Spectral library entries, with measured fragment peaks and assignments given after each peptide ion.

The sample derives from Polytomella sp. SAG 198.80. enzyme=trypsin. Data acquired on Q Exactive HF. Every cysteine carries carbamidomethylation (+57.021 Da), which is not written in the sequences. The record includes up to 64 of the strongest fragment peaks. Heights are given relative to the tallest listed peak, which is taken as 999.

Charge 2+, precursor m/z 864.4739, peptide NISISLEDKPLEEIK
* [129.102,35] y1-18
* [138.066,27]
* [147.112,27] y1
* [166.061,73]
* [173.128,27] int(IS-28)
* [175.119,27]
* [200.139,151] a2
* [201.123,32] int(IS)
* [211.143,20] int(PL)
* [228.134,145] b2
* [260.196,23] y2
* [270.143,21]
* [279.144,42]
* [297.155,154] b3-18
* [299.171,32]
* [303.145,26]
* [315.165,81] b3
* [343.198,25]
* [373.167,25] int(EDK)
* [383.233,27]
* [393.185,129]
* [403.229,38]
* [410.238,24] b4-18
* [414.175,40]
* [431.199,22]
* [445.191,31] int(SLED)
* [464.224,307]
* [469.231,58]
* [476.208,27]
* [518.286,27] y4
* [551.260,29]
* [582.308,52] int(PLEEI)
* [597.316,66] b11-17(2+)
* [631.379,54]
* [640.394,42]
* [646.314,40]
* [650.845,97] y11(2+)
* [710.407,79] y6-18
* [712.346,63]
* [720.327,43]
* [728.417,457] y6
* [750.908,133] y13(2+)
* [774.248,59]
* [779.361,142]
* [825.425,73]
* [841.395,67]
* [846.413,53]
* [856.502,244] y7
* [871.424,757]
* [878.434,120]
* [912.464,79]
* [944.509,284]
* [970.501,403]
* [1041.517,97]
* [1063.437,86]
* [1083.560,272] y9-17
* [1100.578,338] y9
* [1150.458,296]
* [1154.608,137]
* [1213.645,330]
* [1225.642,125]
* [1263.540,140]
* [1300.693,999] y11
* [1500.797,679] y13
Chance of being right: 0.99

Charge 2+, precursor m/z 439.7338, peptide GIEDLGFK
* [110.071,98]
* [120.081,240] imm(F)
* [129.102,105] y1-18
* [130.065,26]
* [130.086,70] y1-17
* [132.080,25]
* [136.075,103]
* [143.118,335] a2
* [147.112,102] y1
* [159.091,82]
* [170.060,77]
* [171.112,58] b2
* [173.128,37]
* [175.118,160]
* [177.102,97] int(GF-28)
* [185.165,27]
* [187.107,39]
* [201.122,80]
* [205.097,47] int(GF)
* [211.143,30]
* [215.139,26]
* [221.128,97]
* [225.098,82]
* [226.117,26]
* [235.108,25]
* [240.132,27]
* [244.165,55]
* [245.077,34] int(ED)
* [260.196,26]
* [274.186,41]
* [276.172,25] y2-18
* [286.146,55]
* [288.202,60]
* [294.180,89] y2
* [297.484,22]
* [319.356,28]
* [329.196,30]
* [340.148,67]
* [341.217,360]
* [351.203,251] y3
* [366.160,33]
* [394.151,49]
* [397.171,67] b4-18
* [397.744,82]
* [401.285,70]
* [403.231,57]
* [411.178,91]
* [415.179,75] b4
* [429.749,40]
* [435.233,62]
* [464.287,328] y4
* [485.201,77]
* [518.290,197]
* [521.223,91]
* [548.747,84]
* [561.302,68] y5-18
* [579.310,177] y5
* [601.400,191]
* [605.336,128]
* [631.381,349]
* [647.319,191]
* [690.343,160] y6-18
* [708.354,999] y6
* [718.361,343]
Chance of being right: 0.99

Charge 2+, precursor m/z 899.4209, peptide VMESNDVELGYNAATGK
* [129.103,15] y1-18
* [155.118,59]
* [169.097,14]
* [203.121,144] a2
* [204.137,26] y2
* [211.399,18]
* [231.116,100] b2
* [256.129,14]
* [261.091,42] int(ME)
* [279.098,15]
* [301.189,25]
* [305.182,113] y3
* [313.116,28]
* [317.110,34] int(SND)
* [329.147,19] int(NDV)
* [335.136,12] int(GYN)
* [344.192,14]
* [348.122,25] int(MES)
* [360.158,58] b3
* [376.218,133] y4
* [382.138,19]
* [388.184,12]
* [399.153,20]
* [406.171,24] int(GYNA)
* [411.118,23]
* [414.272,99]
* [416.178,20] int(SNDV)
* [428.140,76]
* [428.288,41]
* [432.186,23]
* [446.154,43] int(ESND)
* [447.254,83] y5
* [477.203,16]
* [480.208,14]
* [482.196,27]
* [498.214,17]
* [500.204,38]
* [504.318,31]
* [510.184,24]
* [527.206,70]
* [545.217,33]
* [554.233,20]
* [561.303,196] y6
* [577.194,36]
* [630.277,64]
* [648.290,48]
* [659.233,51] b6-17
* [676.257,66] b6
* [687.315,27]
* [724.360,135] y7
* [747.353,44]
* [749.342,32]
* [763.369,62] y8-18
* [781.383,895] y8
* [804.926,240]
* [877.431,63] y9-17
* [894.469,736] y9
* [958.390,47]
* [972.379,54]
* [1005.495,304] y10-18
* [1023.505,999] y10
* [1122.571,542] y11
* [1237.596,279] y12
* [1438.680,565] y14
Chance of being right: 0.99